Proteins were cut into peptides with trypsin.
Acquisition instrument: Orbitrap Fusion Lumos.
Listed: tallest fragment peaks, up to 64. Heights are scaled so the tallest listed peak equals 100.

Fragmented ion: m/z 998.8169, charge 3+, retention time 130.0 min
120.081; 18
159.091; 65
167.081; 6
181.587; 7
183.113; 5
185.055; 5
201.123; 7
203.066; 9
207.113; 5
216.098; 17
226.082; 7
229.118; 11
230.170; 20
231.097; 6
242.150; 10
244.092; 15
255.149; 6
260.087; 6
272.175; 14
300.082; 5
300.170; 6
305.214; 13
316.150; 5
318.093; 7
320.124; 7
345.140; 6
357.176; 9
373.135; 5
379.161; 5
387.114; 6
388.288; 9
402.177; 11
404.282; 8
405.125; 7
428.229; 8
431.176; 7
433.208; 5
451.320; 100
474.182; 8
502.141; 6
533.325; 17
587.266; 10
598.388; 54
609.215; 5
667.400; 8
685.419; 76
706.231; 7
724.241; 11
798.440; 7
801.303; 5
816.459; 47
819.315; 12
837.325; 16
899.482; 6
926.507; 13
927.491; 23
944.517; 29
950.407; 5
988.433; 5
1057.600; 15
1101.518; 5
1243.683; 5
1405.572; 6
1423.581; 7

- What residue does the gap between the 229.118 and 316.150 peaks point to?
  Taking the difference yields 87.032, in agreement with serine (S), residue mass 87.032.

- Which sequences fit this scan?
  1. IDSDSDGFLTENELSQWIQMSFK(tmtpro) (0.99)

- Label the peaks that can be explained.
  451.320 [y1], 685.419 [y3], 159.091 [imm W], 598.388 [y2], 816.459 [y4], 944.517 [y5], 927.491 [y5-NH3], 120.081 [imm F], 216.098 [int. SQ], 837.325 [b8], 244.092 [int. EN], 1057.600 [y6], 272.175 [int. WI-CO], 305.214 [whole tag], 926.507 [y5-H2O], 819.315 [b8-H2O], 402.177 [int. SQW], 229.118 [b2], 242.150 [int. IQ], 203.066 [int. DS], 357.176 [int. NEL], 428.229 [int. QWI], 474.182 [int. TENE], 320.124 [int. DGF], 431.176 [b4], 226.082 [int. EN-H2O], 405.125 [int. DSDS], 201.123 [a2], 1423.581 [b13], 318.093 [int. DSD], 1405.572 [b13-H2O], 260.087 [int. SDG], 231.097 [int. TE], 300.170 [int. WI], 345.140 [int. TEN], 300.082 [int. DSD-H2O], 1243.683 [y7], 950.407 [b9], 316.150 [b3], 433.208 [int. DGFL], 373.135 [int. ENE], 185.055 [int. DS-H2O]